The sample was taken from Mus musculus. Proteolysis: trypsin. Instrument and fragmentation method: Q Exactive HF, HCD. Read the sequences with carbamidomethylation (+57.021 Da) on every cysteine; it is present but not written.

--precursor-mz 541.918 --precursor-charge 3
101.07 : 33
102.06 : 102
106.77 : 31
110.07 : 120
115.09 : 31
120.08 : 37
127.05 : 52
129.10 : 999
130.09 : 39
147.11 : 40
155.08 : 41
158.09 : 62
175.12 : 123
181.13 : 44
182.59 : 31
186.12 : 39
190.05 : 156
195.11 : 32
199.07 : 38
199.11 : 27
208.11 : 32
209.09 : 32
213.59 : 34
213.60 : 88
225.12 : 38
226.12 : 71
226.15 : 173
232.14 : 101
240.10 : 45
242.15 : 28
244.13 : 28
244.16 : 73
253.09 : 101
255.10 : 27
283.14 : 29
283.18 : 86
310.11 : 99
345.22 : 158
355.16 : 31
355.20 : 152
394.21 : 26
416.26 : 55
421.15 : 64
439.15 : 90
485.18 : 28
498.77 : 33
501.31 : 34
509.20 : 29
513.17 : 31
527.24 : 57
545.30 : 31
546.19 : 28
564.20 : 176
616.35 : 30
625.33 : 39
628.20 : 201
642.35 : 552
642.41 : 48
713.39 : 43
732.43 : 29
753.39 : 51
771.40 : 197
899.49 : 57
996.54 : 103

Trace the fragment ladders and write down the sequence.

Precursor m/z = 541.918, charge = 3+, neutral mass = 1622.732 Da.

y-ion series, C-terminus onward, starting at 19.018 (water plus a proton):
y1 175.12: +156.10 = R
y3 416.26: +241.14 = possibly L/I + Q
y4 545.30: +129.04 = E
y5 642.35: +97.05 = P
y6 771.40: +129.05 = E
y7 899.49: +128.09 = K
y8 996.54: +97.05 = P
Subtracting the last y ion from MH+: 627.20 = an open gap

Here is the b series, read from the N-terminus and starting from a proton (1.007):
b1 190.05: +189.04 = M(+15.99) with the terminal +42.01
b? 513.17: +323.12 = possibly H + W
b? 628.20: +115.03 = D

These steps get as far as [+42.0106]-M[+15.9949]<323.12>DPKEPE<241.14>R, leaving the gaps open.

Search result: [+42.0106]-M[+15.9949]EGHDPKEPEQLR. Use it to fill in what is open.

- EGH: calculated 323.123, observed 323.12
- QL: calculated 241.143, observed 241.14
Total: 1622.736 Da calculated, 1622.732 Da from the precursor.

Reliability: 99%
Ions assigned:
101.07 → Imm-Q
102.06 → Imm-E
110.07 → Imm-H
158.09 → y1-NH3
175.12 → y1
190.05 → b1
255.10 → b2-CH4SO
310.11 → internal GHD
355.16 → internal PEQ
355.20 → internal PKE
416.26 → y3
439.15 → internal EGHD
485.18 → a4
498.77 → y8²⁺
513.17 → b4
545.30 → y4
564.20 → b5-CH4SO
625.33 → y5-NH3
628.20 → b5
642.35 → y5
753.39 → y6-H2O
771.40 → y6
899.49 → y7
996.54 → y8